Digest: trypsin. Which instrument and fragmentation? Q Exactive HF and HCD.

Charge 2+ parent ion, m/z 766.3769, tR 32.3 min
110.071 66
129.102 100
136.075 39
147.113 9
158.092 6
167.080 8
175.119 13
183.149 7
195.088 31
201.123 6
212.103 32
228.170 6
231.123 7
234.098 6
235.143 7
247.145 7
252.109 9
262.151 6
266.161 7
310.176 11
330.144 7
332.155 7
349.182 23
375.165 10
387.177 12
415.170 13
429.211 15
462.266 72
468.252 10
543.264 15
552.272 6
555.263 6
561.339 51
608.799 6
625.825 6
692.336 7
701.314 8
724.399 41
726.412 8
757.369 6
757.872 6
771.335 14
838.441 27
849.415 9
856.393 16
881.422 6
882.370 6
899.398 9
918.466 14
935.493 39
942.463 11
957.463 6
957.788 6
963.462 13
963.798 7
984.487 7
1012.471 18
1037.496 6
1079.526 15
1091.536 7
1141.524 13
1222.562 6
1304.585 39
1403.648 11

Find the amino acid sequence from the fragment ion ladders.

Converting the precursor at m/z 766.3769 (2+) to neutral mass gives 1530.739 Da.

y series, read from the C-terminus, starting from water plus a proton (19.018):
y1 147.113: +128.095 = K
y2 310.176: +163.063 = Y
y4 555.263: +245.087 = a gap, perhaps M + N
y6 771.335: +216.072 = a gap, perhaps D + T, or E + S
y7 899.398: +128.063 = Q
y8 1012.471: +113.073 = L/I
y9 1141.524: +129.053 = E
y10 1304.585: +163.061 = Y
y11 1403.648: +99.063 = V
Last y ion to whole peptide (MH+): 128.10 = K

b series | from N-terminus | start H+ (1.007):
b2 228.170: +227.163 = a gap, perhaps K + V
b? 1091.536: +863.366 = a gap, not read here
b? 1222.562: +131.026 = M
Delta (MH+ - H2O - last b): 291.17 = a gap, perhaps K + Y

Across the two ladders, b 1091.536 to the complement of y 555.263: 114.05 = N

Combined: KVYELQ[gap 216.072]NMYK. These steps give only the mass of each gap. Leu and Ile weigh the same, so both are written L.

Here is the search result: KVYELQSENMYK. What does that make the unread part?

The gap of 216.072 is SE, calculated 216.075.
Peptide mass: 1530.739 Da (calculated).

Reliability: firm, 99%
Identified fragments: 129.102 [y1-H2O] | 136.075 [imm. Y] | 1304.585 [y10] | 1012.471 [y8] | 771.335 [y6] | 1141.524 [y9] | 1403.648 [y11] | 310.176 [y2] | 147.113 [y1] | 899.398 [y7] | 1091.536 [b9] | 555.263 [y4] | 757.872 [prec-NH3++] | 757.369 [prec-H2O++] | 1222.562 [b10] | 882.370 [y7-NH3] | 228.170 [b2]